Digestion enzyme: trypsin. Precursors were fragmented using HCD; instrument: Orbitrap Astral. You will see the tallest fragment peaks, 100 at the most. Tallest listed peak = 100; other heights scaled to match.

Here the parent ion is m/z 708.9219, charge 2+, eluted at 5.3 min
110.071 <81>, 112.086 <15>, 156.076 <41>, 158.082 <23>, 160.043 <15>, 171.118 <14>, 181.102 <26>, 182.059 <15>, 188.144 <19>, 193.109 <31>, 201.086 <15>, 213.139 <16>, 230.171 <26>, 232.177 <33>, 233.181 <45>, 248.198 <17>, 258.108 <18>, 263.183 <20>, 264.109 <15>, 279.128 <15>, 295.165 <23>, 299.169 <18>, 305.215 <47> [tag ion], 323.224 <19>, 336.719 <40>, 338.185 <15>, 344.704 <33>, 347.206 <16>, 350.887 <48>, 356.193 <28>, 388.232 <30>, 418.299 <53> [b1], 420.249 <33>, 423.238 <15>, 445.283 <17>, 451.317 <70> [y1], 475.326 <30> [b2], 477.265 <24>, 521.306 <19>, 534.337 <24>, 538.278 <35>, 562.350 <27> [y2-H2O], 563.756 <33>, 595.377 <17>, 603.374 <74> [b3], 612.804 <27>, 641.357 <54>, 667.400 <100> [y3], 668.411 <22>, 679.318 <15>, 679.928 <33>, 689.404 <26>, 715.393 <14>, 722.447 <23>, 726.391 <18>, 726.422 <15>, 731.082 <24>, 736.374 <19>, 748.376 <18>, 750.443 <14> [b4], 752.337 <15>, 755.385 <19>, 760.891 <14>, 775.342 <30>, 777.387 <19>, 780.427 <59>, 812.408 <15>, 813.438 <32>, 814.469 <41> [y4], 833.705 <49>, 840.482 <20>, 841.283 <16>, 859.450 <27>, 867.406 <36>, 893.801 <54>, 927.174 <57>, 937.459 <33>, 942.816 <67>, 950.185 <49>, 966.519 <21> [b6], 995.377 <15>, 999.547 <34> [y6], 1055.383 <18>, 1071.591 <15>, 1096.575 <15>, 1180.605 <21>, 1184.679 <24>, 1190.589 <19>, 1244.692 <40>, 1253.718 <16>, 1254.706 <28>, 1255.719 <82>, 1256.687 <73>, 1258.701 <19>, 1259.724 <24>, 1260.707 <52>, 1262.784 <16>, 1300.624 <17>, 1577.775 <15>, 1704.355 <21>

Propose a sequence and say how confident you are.
[TMTpro]-LGQFSEK[TMTpro]
P(correct): 90%

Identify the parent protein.
Biliverdin reductase A (BLVRA, P53004), residues 263 to 269.

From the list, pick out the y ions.
y1, y3, y4 and y6.

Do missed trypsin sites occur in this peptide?
Zero.